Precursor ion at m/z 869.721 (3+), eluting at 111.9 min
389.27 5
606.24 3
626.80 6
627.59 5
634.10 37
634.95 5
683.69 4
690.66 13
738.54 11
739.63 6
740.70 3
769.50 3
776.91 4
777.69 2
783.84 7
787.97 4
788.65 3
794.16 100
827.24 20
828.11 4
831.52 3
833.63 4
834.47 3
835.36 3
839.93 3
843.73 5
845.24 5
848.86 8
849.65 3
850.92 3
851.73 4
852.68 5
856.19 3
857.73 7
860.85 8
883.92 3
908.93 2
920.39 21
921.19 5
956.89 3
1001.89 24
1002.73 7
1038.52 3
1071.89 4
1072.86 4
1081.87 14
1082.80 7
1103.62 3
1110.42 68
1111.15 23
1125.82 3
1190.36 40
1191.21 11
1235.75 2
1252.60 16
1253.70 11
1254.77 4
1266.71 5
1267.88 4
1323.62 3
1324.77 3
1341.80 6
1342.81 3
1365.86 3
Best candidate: DLC[Carbamidomethyl]GC[Carbamidomethyl]YSVSSVLPGC[Propionamide]AEPWNHGK
Match probability: 0.70
Runners-up: other - 0.30
Neutral mass: 2606.141 Da
Explained peaks: 389.27 -> b_3; 606.24 -> b_5; 634.10 -> y_11²⁺; 690.66 -> y_12²⁺; 738.54 -> y_6; 739.63 -> y_6 iso1; 794.16 -> y_21³⁺; 827.24 -> y_15²⁺; 856.19 -> b_7; 920.39 -> y_8-H2O or y_17²⁺; 1001.89 -> y_18²⁺; 1081.87 -> y_19²⁺; 1110.42 -> y_20²⁺; 1190.36 -> y_21²⁺; 1266.71 -> y_11; 1267.88 -> y_11 iso1; 1323.62 -> b_12-H2O; 1324.77 -> b_12-H2O iso1

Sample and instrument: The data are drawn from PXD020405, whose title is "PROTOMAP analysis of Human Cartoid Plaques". Source organism: Homo sapiens. Experimental condition: material: carotid atherosclerotic plaque tissue; clinical group: carotid atherosclerosis; method: SDS-PAGE in-gel tryptic digest, label-free LC-MS/MS; fraction: gel band 8. Digestion of the proteins employed trypsin. Acquired with CID fragmentation. Fragment tolerance: 0.5 m/z.